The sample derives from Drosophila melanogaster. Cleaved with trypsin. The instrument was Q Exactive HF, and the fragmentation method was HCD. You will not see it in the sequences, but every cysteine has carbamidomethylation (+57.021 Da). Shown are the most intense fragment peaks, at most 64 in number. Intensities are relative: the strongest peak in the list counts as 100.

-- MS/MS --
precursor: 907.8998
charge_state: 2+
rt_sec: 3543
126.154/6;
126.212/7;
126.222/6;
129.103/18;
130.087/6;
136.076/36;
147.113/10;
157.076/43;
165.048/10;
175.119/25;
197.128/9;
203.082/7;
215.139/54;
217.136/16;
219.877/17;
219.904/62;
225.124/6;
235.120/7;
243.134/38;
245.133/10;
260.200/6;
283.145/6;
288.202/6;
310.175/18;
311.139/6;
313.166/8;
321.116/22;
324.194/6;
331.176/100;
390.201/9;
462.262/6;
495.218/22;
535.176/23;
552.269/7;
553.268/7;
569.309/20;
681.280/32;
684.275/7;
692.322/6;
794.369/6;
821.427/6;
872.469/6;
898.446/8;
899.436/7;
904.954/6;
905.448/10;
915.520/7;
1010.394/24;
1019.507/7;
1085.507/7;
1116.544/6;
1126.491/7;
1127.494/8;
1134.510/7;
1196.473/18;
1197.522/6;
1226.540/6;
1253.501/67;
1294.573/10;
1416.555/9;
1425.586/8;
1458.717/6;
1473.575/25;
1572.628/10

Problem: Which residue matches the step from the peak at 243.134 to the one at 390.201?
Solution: The gap equals 147.067 and corresponds to phenylalanine (F), which has a residue mass of 147.068.

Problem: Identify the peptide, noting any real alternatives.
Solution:
- ELFMCDNTLNDSDIK 99%

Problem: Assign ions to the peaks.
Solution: {"y1": 147.113, "y2": 260.200, "y4": 462.262, "y8": 905.448, "y9": 1019.507, "y10": 1134.510, "y11": 1294.573, "y12": 1425.586, "b2": 243.134, "b3": 390.201, "b5": 681.280, "y1-H2O": 129.103, "y1-NH3": 130.087, "b2-H2O": 225.124, "a2": 215.139}

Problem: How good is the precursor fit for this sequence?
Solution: theoretical_mz=907.9004; error=-0.7 ppm.

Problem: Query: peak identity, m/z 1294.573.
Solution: m/z 1294.573 is assigned as y11, that is, the last 11 residues (CDNTLNDSDIK), charge 1+.

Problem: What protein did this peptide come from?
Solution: LD12396p (CG5515, Q95RT3), residues 186 to 200 (shared; other genes: 1).

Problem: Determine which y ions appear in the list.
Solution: y1, y2, y4, y8, y9, y10, y11 and y12.